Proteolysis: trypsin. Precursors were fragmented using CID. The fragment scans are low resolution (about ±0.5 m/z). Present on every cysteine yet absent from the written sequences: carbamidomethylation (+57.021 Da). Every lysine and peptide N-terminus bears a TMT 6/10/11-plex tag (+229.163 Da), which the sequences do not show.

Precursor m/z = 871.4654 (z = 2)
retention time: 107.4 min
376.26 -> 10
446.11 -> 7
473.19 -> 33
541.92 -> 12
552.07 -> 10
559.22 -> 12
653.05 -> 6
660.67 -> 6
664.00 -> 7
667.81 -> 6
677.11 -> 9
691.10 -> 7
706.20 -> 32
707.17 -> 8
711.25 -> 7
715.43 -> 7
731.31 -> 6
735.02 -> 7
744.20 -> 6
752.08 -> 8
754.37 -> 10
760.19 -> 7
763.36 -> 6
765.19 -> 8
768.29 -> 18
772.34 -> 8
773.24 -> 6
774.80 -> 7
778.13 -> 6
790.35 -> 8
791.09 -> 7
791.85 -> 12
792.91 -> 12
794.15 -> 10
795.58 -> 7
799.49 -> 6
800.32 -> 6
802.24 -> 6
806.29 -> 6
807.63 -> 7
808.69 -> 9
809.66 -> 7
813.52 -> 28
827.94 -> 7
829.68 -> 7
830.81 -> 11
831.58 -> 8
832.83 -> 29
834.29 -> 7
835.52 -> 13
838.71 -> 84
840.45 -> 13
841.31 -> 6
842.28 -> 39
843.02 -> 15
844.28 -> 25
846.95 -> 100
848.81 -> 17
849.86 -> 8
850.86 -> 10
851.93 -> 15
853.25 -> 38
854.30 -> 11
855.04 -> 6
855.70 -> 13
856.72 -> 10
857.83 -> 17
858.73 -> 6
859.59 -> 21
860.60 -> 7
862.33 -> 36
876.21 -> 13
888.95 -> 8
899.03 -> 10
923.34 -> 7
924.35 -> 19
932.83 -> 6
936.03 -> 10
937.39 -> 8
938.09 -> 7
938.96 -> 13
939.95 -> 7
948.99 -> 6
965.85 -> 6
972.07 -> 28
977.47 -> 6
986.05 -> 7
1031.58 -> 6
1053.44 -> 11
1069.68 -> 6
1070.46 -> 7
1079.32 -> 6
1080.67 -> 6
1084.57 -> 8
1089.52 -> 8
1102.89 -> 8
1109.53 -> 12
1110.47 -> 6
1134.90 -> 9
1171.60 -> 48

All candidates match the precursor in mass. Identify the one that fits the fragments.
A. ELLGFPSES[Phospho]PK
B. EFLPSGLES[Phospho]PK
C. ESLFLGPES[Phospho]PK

Option: C; peptide: ESLFLGPES[Phospho]PK. Matched b and y ions per candidate: 4 for A, 5 for B and 8 for C.

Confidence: 0.99
Interpreted peaks: [(376.26, "y1"), (473.19, "y2"), (923.34, "y6"), (446.11, "b2"), (559.22, "b3"), (706.20, "b4"), (876.21, "b6"), (768.29, "y5-H3PO4"), (1084.57, "b8-H2O"), (1171.60, "b9-H3PO4"), (862.33, "p-H2O²⁺"), (707.17, "b4 M+1")]